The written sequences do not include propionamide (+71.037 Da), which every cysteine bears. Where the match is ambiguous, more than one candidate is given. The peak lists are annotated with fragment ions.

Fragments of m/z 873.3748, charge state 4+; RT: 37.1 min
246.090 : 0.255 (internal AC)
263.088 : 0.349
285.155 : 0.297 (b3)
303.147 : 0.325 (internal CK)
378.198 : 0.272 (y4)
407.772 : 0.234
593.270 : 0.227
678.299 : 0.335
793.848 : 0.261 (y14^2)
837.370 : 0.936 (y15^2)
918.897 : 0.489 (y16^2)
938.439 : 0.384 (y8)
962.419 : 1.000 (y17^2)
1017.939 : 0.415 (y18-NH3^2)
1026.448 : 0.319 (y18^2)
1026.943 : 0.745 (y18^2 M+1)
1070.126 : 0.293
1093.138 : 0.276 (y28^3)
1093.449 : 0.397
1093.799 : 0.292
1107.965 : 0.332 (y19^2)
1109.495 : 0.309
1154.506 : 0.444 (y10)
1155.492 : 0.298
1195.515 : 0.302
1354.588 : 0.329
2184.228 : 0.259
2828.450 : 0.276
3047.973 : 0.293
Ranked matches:
  NVACKN(deam)GQTNCYQSYSTMSITDCRETGSSK - 0.55
  NVACKNGQTN(deam)CYQSYSTMSITDCRETGSSK - 0.10
  NVACKNGQTNCYQ(deam)SYSTMSITDCRETGSSK - 0.10
  NVACKNGQ(deam)TNCYQSYSTMSITDCRETGSSK - 0.05
The site of the modification is ambiguous.
From protein: Ribonuclease pancreatic (RNASE1, P61823) | Protein's organism: Bos taurus

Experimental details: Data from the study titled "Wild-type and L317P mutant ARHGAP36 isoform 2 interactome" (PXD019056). Sample: Mus musculus. Conditions of this sample: strain: NIH-3T3; material: fibroblast cells; treatment: retroviral transduction of ARHGAP36-LAP; time: 24 hours after transduction; medium: DMEM with 10% calf serum; extract: LAP tandem affinity purification (anti-GFP and S-protein beads), on-bead digest. The sample was digested using trypsin.